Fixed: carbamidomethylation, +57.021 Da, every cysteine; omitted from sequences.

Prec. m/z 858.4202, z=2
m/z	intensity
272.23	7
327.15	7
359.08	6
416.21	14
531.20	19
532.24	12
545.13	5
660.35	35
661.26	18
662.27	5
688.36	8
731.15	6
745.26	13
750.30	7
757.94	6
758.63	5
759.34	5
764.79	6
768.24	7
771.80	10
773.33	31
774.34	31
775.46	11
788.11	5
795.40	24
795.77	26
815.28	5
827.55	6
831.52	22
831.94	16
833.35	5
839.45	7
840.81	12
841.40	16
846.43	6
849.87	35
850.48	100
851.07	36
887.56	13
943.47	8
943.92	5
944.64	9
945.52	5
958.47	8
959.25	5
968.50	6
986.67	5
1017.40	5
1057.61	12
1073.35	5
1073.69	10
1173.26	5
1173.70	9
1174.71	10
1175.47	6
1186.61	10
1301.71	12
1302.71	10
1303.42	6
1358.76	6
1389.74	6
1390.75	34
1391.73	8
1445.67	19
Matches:
* AVGVSETDALLEDGSPR (prob. 0.99)
Formula: C71H118N20O29
Matched intensity: 26%
Cleavages seen: 10 of 16
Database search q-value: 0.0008
Peak identities:
- 272.23: y2
- 359.08: y3
- 416.21: y4
- 531.20: y5
- 660.35: y6
- 773.33: y7
- 1173.70: y11
- 1389.74: y13
- 745.26: y14++
- 327.15: b4
- 759.34: b8
- 943.47: b10
- 849.87: parent-H2O++
- 661.26: y6 iso1

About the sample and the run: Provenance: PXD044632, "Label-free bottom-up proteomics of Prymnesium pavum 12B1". The sample derives from Prymnesium parvum. Experimental condition: strain: 12B1; material: lyophilized cell pellet; extract: tryptic peptides (urea/SDS lysate). enzyme=trypsin. The fragmentation method was CID, and the measurements were made on Orbitrap Fusion. Low-resolution MS/MS; allow 0.5 m/z on fragment masses.